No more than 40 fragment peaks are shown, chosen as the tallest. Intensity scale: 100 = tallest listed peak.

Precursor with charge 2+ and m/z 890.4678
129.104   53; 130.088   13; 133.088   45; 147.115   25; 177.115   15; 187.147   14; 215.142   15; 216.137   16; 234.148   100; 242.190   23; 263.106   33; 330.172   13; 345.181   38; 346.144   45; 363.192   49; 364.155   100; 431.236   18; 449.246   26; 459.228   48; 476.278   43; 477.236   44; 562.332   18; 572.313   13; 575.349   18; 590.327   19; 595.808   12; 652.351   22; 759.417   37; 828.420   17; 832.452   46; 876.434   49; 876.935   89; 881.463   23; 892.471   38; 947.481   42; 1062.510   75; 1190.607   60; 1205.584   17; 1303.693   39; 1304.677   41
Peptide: FDTILKDN[Deamidated]GAEVIESK
How sure: 99%
Modifications: deamidation on N8 | Precursor error: +15.3 ppm | Explained intensity: 78% | Bond coverage: 12 of 15 | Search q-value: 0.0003 | Protein's organism: Carnobacterium divergens | Stretches of unproven order: F1-D2, G9-E11
Matched peaks:
129.104   53 <y1-H2O>; 130.088   13 <y1-NH3>; 133.088   45 <n/a>; 147.115   25 <y1>; 177.115   15 <n/a>; 187.147   14 <internal TI-CO>; 215.142   15 <internal TI>; 216.137   16 <y2-H2O>; 234.148   100 <y2>; 242.190   23 <internal LK>; 263.106   33 <b2>; 330.172   13 <internal DTI>; 345.181   38 <y3-H2O>; 346.144   45 <b3-H2O>; 363.192   49 <y3>; 364.155   100 <b3>; 431.236   18 <n/a>; 449.246   26 <a4>; 459.228   48 <b4-H2O>; 476.278   43 <y4>; 477.236   44 <b4>; 562.332   18 <a5>; 572.313   13 <b5-H2O>; 575.349   18 <y5>; 590.327   19 <b5>; 595.808   12 <y11^2>; 652.351   22 <y12^2>; 759.417   37 <y14^2>; 828.420   17 <n/a>; 832.452   46 <y8>; 876.434   49 <n/a>; 876.935   89 <n/a>; 881.463   23 <p-H2O^2>; 892.471   38 <n/a>; 947.481   42 <y9>; 1062.510   75 <y10>; 1190.607   60 <y11>; 1205.584   17 <b11>; 1303.693   39 <y12>; 1304.677   41 <n/a>

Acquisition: Recorded for this sample: material: bacterial cells; medium: meat simulation medium; time: exponential growth phase. The protein sample was treated with trypsin for digestion. Data were collected with HCD fragmentation on Q Exactive HF-X.